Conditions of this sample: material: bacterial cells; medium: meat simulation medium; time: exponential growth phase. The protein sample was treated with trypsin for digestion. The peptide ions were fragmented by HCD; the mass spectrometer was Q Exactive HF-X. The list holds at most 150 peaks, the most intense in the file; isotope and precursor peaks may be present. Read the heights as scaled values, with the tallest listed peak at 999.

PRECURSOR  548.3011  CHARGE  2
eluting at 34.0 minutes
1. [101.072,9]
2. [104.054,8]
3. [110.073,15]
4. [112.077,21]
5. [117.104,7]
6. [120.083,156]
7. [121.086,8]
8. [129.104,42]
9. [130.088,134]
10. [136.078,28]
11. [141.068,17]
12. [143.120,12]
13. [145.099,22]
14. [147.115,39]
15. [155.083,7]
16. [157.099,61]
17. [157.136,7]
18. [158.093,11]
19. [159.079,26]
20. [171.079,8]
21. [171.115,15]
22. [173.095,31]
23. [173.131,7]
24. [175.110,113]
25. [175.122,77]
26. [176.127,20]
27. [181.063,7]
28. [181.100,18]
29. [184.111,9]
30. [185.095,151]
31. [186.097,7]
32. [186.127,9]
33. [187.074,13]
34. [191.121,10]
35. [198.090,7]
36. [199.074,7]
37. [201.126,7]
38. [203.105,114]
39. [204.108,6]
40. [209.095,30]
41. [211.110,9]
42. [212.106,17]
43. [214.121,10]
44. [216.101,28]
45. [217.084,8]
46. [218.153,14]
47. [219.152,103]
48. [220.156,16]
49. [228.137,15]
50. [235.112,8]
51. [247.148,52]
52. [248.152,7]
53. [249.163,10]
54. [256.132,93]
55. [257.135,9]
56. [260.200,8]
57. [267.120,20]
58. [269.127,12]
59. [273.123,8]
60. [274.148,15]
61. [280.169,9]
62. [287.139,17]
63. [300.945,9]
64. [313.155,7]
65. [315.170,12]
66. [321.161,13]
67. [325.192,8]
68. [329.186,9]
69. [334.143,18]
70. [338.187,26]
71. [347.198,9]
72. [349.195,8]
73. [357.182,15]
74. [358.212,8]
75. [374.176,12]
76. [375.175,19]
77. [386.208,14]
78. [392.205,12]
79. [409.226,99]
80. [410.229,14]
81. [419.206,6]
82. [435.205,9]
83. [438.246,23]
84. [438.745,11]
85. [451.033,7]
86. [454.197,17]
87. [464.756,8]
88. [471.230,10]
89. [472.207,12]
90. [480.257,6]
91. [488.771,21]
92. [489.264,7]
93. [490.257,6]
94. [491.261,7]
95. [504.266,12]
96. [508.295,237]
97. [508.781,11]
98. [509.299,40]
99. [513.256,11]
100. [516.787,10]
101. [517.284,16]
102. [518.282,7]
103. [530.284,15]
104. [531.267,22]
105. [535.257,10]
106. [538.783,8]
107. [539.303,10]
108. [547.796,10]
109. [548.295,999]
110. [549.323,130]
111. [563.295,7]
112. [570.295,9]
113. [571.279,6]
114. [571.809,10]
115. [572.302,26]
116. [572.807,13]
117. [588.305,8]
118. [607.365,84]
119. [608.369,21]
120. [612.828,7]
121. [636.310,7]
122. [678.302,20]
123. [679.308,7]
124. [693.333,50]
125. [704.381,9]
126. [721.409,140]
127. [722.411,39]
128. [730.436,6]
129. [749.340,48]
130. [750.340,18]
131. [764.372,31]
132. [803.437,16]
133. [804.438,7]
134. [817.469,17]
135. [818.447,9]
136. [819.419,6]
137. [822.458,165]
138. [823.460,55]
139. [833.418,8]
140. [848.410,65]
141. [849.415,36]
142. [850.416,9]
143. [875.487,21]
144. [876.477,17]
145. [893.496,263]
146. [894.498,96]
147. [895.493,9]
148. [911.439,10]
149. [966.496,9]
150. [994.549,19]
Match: TTATNVVAYR, probability 99%
Modified residues: none | Formula: C47H78N14O16 | Share of listed intensity explained: 45% | Bonds covered: 9 of 9 | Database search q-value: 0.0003 | Neutral mass: 1094.588 Da | Order not fixed by the main ion series: none
Assigned peaks:
y1 +R	175.122
y2 +Y	338.187
y3 +A	409.226
y4 +V	508.295
y5 +V	607.365
y6 +N	721.409
y7 +T	822.458
y8 +A	893.496
y9 +T	994.549
b2 +TT	203.105
b6	588.305
y1-NH3	158.093
y2-NH3	321.161
y6-NH3	704.381
y8-H2O	875.487
y8-NH3	876.477
y8-H2O^2	438.246
y9-H2O^2	488.771
y9-NH3^2	489.264
b2-H2O	185.095
b3-H2O	256.132
b4-H2O	357.182
b5-H2O	471.230
b5-NH3	472.207
b6-H2O	570.295
b6-NH3	571.279
a2	175.110
int VA-CO	143.120
int TA-CO	145.099
int TA-H2O	155.083
int VA	171.115
int TA	173.095
int NV-CO	186.127
int TN-H2O	198.090
int NV	214.121
int TN	216.101
int AY	235.112
int ATN-H2O	269.127
int ATN	287.139
int TNV	315.170
int ATNV	386.208
Imm-Y	136.078
y1 13C	176.127
b2-H2O 13C	186.097
b2 13C	204.108
b3-H2O 13C	257.135
y3 13C	410.229
y8-H2O^2 13C	438.745
y4 13C	509.299
y5 13C	608.369
y6 13C	722.411
y7 13C	823.460
y8 13C	894.498
Another precursor seems to contribute: ADFAGTGEMAK (2+, m/z 549.26): y1 147.115, b2 187.074, y2 218.153, b3 334.143, y3 349.195, y6 636.310, y7 693.333, y8 764.372, y9 911.439